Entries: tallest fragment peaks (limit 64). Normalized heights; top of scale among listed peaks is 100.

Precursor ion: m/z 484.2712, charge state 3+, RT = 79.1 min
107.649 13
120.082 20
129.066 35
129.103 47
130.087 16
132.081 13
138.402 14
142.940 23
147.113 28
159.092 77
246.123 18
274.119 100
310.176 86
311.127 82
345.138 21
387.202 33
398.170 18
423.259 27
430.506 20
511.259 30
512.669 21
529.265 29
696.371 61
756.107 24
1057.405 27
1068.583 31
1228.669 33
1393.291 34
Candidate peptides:
  AGATDLLISWIYK, 0.99
Modified residues: none
Elemental formula: C69H107N15O19
Calculated monoisotopic mass: 1449.7868 Da
Mass error: +3.4 ppm
Matched intensity: 61%
Cleavages seen: 6 of 12
Residues the ladder does not order: A1-G2, A3-L6, S9-W10
Marked peaks:
- y1, 147.11
- y2, 310.18
- y3, 423.26
- y5, 696.37
- b2, 129.07
- b6, 529.27
- y1-H2O, 129.10
- y1-NH3, 130.09
- b5-H2O, 398.17
- internal SW-CO, 246.12
- internal SW, 274.12
- internal GATD, 345.14
- internal ISW, 387.20
- Imm-W, 159.09

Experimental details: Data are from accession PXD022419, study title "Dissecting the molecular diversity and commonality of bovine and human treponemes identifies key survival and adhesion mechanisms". Experimental condition: material: cell pellet. Proteins were proteolysed with trypsin. MS instrument: Q Exactive.